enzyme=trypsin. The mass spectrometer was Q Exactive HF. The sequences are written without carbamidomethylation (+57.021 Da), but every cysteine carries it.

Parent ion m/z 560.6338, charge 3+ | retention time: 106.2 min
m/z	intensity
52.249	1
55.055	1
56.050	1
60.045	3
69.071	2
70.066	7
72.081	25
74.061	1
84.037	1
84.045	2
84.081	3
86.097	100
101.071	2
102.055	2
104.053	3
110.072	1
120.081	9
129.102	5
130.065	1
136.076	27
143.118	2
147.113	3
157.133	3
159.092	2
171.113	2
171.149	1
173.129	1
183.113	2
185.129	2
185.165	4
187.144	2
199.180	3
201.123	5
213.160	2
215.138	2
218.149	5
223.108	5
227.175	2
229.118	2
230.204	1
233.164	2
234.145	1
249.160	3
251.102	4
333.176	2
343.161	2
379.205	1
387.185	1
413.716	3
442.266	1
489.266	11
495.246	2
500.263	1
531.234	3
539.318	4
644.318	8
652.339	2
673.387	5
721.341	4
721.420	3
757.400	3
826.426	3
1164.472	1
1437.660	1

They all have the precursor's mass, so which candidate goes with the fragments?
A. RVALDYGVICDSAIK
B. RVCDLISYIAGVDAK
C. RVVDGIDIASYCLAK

B, peptide RVCDLISYIAGVDAK.

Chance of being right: 99%
Annotated peaks:
m/z 60.045: imm S
m/z 72.081: imm V
m/z 74.061: y1++
m/z 84.081: imm K-NH3
m/z 86.097: imm L/I
m/z 120.081: b2-NH3++
m/z 129.102: y1-H2O+
m/z 136.076: imm Y
m/z 147.113: y1+
m/z 157.133: internal IA-CO
m/z 185.129: internal IA
m/z 199.180: internal LI-CO
m/z 201.123: y2-NH3+
m/z 218.149: y2+
m/z 223.108: internal SY-CO
m/z 227.175: internal LI
m/z 229.118: internal DL
m/z 251.102: internal SY
m/z 333.176: y3+
m/z 343.161: internal AGVD
m/z 379.205: b6++
m/z 413.716: b7-H2O++
m/z 489.266: y5+
m/z 495.246: b8-H2O++
m/z 531.234: b4+
m/z 644.318: b5+
m/z 673.387: y7+
m/z 757.400: b6+
m/z 826.426: b7-H2O+